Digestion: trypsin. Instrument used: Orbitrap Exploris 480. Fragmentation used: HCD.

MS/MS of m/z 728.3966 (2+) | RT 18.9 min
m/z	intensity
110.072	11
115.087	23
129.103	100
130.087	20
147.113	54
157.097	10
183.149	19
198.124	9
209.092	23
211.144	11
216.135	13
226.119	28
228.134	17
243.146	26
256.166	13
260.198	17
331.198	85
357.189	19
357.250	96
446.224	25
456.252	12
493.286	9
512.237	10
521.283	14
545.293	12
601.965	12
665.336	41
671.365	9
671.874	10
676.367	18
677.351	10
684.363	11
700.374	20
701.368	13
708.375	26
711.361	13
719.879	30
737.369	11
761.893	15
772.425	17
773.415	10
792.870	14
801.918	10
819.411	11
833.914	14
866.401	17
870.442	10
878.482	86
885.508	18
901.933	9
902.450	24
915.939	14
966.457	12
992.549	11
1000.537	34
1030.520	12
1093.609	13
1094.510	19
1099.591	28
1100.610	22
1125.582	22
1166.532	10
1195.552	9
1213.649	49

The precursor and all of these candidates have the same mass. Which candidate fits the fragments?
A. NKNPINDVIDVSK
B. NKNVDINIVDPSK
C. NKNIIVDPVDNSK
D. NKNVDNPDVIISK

Option B: NKNVDINIVDPSK. b and y ions that find a matching peak: 6 for A, 15 for B, 6 for C and 9 for D.

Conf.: 0.99
Peak identities: y1-H2O 129.103, y1-NH3 130.087, y1 147.113, y2-H2O 216.135, b2-NH3 226.119, b2 243.146, y3 331.198, b3 357.189, y4 446.224, b4 456.252, y5 545.293, y12²⁺ 671.365, b6 684.363, precursor-NH3²⁺ 719.879, y7 772.425, y8 885.508, b9-H2O 992.549, y9 1000.537, y10 1099.591, b10 1125.582, y11 1213.649